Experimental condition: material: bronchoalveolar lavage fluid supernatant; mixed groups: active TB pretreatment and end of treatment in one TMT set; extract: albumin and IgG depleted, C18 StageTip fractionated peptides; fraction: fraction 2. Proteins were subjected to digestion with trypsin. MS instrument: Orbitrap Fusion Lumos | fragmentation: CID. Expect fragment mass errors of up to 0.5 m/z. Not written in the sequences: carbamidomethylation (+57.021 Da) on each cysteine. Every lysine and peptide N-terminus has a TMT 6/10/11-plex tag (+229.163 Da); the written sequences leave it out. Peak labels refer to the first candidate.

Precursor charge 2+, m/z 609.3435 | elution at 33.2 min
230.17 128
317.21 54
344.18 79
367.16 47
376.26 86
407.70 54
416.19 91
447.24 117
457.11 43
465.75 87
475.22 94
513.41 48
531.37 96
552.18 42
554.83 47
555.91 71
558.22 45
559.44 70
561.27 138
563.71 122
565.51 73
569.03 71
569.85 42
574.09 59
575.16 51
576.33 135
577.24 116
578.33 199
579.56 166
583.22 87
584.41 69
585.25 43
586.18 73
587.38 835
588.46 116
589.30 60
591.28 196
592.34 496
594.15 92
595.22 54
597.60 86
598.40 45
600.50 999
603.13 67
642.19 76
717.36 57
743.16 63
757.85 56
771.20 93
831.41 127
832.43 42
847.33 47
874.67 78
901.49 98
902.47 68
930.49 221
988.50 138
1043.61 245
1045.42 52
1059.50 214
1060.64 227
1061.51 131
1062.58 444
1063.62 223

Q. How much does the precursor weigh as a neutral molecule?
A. Evaluating 2 × (m/z − 1.00728) gives 1216.672 Da.

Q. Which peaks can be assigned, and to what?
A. 317.21 b_1, 447.24 a_3, 475.22 b_3, 600.50 precursor-H2O 2+, 717.36 b_5, 831.41 b_6, 832.43 b_6 M+1, 901.49 y_8, 930.49 b_7, 1043.61 b_8

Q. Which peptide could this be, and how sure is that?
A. SGTQNNVLR (99%)